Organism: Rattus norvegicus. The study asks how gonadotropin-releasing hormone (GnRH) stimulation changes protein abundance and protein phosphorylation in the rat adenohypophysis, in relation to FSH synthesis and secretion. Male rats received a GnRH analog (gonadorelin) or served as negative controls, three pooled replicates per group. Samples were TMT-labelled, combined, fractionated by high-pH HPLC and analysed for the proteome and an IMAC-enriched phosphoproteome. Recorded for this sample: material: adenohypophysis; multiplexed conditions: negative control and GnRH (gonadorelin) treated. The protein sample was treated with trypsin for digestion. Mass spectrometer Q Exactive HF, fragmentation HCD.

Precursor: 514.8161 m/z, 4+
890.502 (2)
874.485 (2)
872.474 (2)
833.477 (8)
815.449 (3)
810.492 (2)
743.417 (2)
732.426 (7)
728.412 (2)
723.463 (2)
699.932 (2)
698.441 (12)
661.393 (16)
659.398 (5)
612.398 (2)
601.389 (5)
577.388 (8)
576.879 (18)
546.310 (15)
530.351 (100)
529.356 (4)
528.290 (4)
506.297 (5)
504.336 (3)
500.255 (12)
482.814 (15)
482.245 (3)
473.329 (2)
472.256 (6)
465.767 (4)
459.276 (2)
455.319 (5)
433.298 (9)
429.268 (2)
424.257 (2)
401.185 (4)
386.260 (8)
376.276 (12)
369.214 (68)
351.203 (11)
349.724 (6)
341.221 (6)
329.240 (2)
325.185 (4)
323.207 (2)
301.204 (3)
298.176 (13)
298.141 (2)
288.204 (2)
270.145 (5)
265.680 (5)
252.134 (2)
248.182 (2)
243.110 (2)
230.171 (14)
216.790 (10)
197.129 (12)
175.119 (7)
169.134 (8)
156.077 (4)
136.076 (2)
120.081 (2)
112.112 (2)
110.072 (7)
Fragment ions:
* 230.171 = intact tag
* 349.724 = y5++
* 376.276 = y1
* 433.298 = y2
* 459.276 = b3
* 504.336 = y3
* 546.310 = b4
* 576.879 = y7++
* 601.389 = y4
* 612.398 = y8++
* 659.398 = b5
* 698.441 = y5
* 728.412 = b6-H2O
* 815.449 = b7-H2O
Top candidate: (tmt)-AASSISSAPK(tmt)PPAGK(tmt), 99%
PTMs: a TMT 6/10/11-plex tag on the N-terminus, a TMT 6/10/11-plex tag on K10 and a TMT 6/10/11-plex tag on K15 | Chemical formula: C83[13C]12H161N20[15N]3O26 | Calculated mass: 2055.2297 Da | Error: +2.7 ppm | Intensity explained: 21% | Bond coverage: 10 of 14 | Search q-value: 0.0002 | Protein match: Microtubule-associated protein (Map4, A0A8I6ART8) | Position in protein: 2027-2041 | Observed mass: 2055.235 Da | Stretches of unproven order: A1-S3, P9-K10